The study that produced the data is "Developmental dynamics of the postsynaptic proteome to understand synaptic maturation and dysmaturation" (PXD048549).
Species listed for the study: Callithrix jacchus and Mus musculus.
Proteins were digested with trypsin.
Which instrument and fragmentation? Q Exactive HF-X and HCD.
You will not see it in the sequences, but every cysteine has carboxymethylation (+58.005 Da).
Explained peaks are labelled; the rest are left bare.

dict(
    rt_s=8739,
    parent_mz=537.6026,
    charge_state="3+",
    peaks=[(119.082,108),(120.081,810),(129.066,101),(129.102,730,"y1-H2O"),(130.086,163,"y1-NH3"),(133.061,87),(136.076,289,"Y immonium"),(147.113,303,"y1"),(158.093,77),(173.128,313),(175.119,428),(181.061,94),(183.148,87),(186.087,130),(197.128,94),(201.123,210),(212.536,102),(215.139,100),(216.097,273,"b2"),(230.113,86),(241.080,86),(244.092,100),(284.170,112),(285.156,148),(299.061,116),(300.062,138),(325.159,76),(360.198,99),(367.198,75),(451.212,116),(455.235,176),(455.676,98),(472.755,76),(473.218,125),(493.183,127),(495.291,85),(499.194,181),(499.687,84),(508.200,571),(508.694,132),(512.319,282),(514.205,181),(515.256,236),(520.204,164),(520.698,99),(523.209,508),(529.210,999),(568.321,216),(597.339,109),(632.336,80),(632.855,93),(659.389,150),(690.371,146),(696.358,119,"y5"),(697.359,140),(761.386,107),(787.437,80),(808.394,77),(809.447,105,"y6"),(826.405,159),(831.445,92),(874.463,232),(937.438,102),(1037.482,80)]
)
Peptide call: SQLTDQELEEYKK
Certainty: more likely than not
Also possible: nothing close
Neutral mass: 1609.786 Da